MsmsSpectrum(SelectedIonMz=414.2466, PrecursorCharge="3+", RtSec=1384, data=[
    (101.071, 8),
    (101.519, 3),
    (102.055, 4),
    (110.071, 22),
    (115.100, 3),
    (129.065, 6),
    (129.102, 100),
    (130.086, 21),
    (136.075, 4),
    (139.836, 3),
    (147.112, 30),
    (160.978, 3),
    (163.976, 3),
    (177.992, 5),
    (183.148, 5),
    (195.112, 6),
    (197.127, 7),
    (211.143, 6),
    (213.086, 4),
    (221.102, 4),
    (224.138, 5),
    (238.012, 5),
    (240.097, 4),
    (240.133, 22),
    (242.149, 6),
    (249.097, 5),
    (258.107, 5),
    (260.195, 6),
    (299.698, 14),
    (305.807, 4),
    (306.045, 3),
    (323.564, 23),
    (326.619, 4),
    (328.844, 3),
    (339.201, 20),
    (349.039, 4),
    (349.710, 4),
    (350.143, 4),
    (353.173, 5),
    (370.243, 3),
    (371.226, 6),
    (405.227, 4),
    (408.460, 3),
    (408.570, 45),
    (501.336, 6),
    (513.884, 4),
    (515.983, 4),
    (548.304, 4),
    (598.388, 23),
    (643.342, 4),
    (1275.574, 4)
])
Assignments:
mz,ion
147.112,y1
260.195,y2
501.336,y4
598.388,y5
299.698,y5++
643.342,b5
129.102,y1-H2O
130.086,y1-NH3
370.243,y3-H2O
371.226,y3-NH3
548.304,y9-NH3++
240.133,b2-NH3
408.570,precursor-NH3+++
339.201,internal PLQ
101.071,imm Q
102.055,imm E
Putative IDs:
1) KQEEKPLQIK [0.90]
Explained intensity: 63%; Cleavages seen: 4 of 9; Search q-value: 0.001; From protein: Hypoxia up-regulated protein 1 (Bm5992, A0A0H5SB56)

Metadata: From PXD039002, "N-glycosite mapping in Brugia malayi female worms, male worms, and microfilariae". The specimen is from Brugia malayi. Sample conditions: material: whole worms; time: adult female; treatment: PNGase F deglycosylation in 18O water; extract: total tryptic peptides (no enrichment). Digestion enzyme: trypsin. Acquisition: HCD on Q Exactive.